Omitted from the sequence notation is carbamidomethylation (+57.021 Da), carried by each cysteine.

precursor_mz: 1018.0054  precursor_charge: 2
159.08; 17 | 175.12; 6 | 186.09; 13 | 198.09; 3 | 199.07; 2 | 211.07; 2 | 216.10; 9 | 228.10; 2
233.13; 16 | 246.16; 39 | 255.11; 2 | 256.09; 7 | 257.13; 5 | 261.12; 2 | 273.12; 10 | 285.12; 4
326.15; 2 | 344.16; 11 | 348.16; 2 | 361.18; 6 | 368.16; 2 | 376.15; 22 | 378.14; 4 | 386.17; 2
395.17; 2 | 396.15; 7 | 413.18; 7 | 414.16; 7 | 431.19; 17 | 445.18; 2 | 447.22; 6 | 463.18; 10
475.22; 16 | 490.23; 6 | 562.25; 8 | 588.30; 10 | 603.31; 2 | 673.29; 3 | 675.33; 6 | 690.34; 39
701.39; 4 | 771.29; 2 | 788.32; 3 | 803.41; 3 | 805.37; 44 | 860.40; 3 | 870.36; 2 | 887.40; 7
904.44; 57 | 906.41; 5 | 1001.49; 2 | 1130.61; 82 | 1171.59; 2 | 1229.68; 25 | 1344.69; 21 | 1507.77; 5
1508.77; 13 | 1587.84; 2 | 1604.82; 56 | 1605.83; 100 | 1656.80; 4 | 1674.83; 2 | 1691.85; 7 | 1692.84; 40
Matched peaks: y(1) +R = 175.12, y(2) +A = 246.16, y(3) +D = 361.18, y(4) +E = 490.23, y(5) +I = 603.31, y(6) +S = 690.34, y(7) +D = 805.37, y(8) +V = 904.44, y(10) +II = 1130.61, y(11) +V = 1229.68, y(12) +D = 1344.69, y(13) +Y = 1507.77, y(14) +P = 1604.82, y(15) +S = 1691.85, b(2) +SA = 159.08, b(3) +G = 216.10, b(4) +Q = 344.16, b(5) +S = 431.19, b(16) = 1674.83, b(3)-H2O = 198.09, b(4)-H2O = 326.15, b(5)-H2O = 413.18, b(5)-NH3 = 414.16, b(7)-H2O = 673.29, b(8)-H2O = 788.32, b(9)-H2O = 887.40, b(16)-H2O = 1656.80, int(GQ) = 186.09, int(GQS-H2O) = 255.11, int(AGQ) = 257.13, int(PY) = 261.12, int(GQS) = 273.12, int(SPY) = 348.16, int(PYD) = 376.15, int(SPYD) = 463.18, int(PYDV) = 475.22, int(PYDVI) = 588.30, int(PYDVII) = 701.39, y(14) iso1 = 1605.83
What it could be:
#1 SAGQSPYDVIIVDSIEDAR	99%
Modifications: none; Calculated monoisotopic mass: 2033.9906 Da; Matched intensity: 83%; Protein: histidine kinase (SMACR_00616, A0A8S8ZHC5); Residues: 1000-1018; Precursor neutral mass: 2033.996 Da; Order taken from the database: S1-A2

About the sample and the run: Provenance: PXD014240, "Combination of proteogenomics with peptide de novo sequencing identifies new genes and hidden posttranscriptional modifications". Species: Sordaria macrospora. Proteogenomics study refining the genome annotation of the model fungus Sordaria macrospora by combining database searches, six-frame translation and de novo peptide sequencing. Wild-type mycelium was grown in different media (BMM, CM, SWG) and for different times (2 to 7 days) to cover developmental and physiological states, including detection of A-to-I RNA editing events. Recorded for this sample: strain: R19027 (wild type); genotype: wild type; genome: PRJNA391581; material: mycelium; time: 7 days; medium: BMM liquid medium; method: trypsin digestion, pH 8. Digest: trypsin.